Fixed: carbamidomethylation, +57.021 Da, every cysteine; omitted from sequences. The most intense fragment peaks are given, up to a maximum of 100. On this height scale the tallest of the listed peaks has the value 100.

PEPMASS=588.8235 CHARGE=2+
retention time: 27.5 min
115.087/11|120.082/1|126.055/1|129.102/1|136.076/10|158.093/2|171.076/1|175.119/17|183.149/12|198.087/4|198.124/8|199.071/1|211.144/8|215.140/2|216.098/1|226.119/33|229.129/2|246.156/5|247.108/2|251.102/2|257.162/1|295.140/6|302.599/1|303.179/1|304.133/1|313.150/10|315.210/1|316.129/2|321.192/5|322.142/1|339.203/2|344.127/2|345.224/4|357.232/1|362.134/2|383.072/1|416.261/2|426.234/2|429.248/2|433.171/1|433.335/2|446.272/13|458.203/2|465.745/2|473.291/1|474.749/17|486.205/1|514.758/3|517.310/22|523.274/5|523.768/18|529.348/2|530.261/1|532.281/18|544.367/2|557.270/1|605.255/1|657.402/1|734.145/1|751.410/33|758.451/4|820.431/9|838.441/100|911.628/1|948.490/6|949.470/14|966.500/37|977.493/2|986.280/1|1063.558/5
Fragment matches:
175.12  y1
246.16  y2
345.22  y3
446.27  y4
517.31  y5
751.41  y7
838.44  y8
966.50  y9
1063.56  y10
532.28  y10^2+
211.14  b2
339.20  b3
426.23  b4
158.09  y1-NH3
229.13  y2-NH3
429.25  y4-NH3
820.43  y8-H2O
948.49  y9-H2O
949.47  y9-NH3
474.75  y9-H2O^2+
523.27  y10-H2O^2+
523.77  y10-NH3^2+
321.19  b3-H2O
183.15  a2
198.09  internal QS-H2O
198.12  internal PQ-CO
216.10  internal QS
226.12  internal PQ
251.10  internal SY
295.14  internal PQS-H2O
313.15  internal PQS
322.14  internal SYA
136.08  immonium Y
Proposed sequence: LPQSYAATVAR (confidence 0.99)
PTMs: none
Theoretical neutral mass: 1175.6299 Da
Intensity explained: 86%
Organism: Homo sapiens
Neutral mass: 1175.632 Da

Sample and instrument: The sample is from Homo sapiens. Fragmentation type: HCD.